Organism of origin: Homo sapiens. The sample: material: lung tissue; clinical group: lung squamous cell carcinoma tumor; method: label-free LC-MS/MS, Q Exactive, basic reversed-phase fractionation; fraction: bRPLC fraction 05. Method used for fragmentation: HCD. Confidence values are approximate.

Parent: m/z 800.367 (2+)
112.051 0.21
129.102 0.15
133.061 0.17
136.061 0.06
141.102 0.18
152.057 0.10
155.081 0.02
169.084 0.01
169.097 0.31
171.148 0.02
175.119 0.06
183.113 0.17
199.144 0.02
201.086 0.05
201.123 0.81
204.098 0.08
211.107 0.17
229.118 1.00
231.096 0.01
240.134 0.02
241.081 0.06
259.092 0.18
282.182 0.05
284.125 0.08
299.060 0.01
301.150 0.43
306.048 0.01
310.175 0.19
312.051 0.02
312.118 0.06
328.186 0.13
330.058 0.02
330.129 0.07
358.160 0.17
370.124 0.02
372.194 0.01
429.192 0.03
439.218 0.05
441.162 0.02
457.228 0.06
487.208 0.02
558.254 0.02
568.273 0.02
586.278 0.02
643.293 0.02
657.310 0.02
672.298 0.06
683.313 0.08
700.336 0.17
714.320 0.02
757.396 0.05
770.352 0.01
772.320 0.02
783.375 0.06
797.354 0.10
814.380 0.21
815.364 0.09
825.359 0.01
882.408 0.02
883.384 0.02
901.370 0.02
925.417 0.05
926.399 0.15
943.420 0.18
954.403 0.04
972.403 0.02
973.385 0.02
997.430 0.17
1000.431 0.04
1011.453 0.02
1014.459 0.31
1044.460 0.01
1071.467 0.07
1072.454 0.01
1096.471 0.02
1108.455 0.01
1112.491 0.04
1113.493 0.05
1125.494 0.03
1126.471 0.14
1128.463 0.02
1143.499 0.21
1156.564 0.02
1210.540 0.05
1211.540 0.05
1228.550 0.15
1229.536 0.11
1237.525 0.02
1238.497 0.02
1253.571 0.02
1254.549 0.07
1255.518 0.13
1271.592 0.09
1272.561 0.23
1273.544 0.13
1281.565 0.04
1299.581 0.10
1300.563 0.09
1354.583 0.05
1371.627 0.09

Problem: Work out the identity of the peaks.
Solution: y1 133.061; int. AP-CO 141.102; int. AP 169.097; int. VV-CO 171.148; int. VV 199.144; int. EA 201.086; a2 201.123; y2 204.098; b2-H2O 211.107; b2 229.118; int. EE-CO 231.096; int. APA 240.134; int. EE-H2O 241.081; int. EE 259.092; y3-NH3 284.125; y3 301.150; b3-H2O 310.175; int. EEA-H2O 312.118; b3 328.186; int. EEA 330.129; int. VEE 358.160; y4 372.194; b4-H2O 439.218; b4 457.228; y5 487.208; b5 586.278; b6 657.310; y7-NH3 683.313; y7 700.336; y8-NH3 797.354; y8 814.380; y9-H2O 925.417; y9-NH3 926.399; y9 943.420; y10-NH3 997.430; y10 1014.459; y11-H2O 1125.494; y11-NH3 1126.471; y11 1143.499; b11-H2O 1210.540; b11-H2O 13C 1211.540; b11 1228.550; y12-H2O 1254.549; y12-NH3 1255.518; a12 1271.592; y12 1272.561; b12-H2O 1281.565; b12 1299.581; y13-NH3 1354.583; y13 1371.627

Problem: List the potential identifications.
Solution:
  EVVEEAENGRDAPAN (prob. 99%)

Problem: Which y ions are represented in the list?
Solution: y1, y2, y3, y4, y5, y7, y8, y9, y10, y11, y12 and y13.

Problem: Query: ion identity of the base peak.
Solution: That peak, m/z 229.118, is b2: the first 2 residues (EV), charge 1+.

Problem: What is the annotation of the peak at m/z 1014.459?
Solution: The peak at m/z 1014.459 comes from y10, that is, the last 10 residues (AENGRDAPAN), charge 1+.

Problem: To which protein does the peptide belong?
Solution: Prothymosin alpha (PTMA, P06454), residues 22 to 36.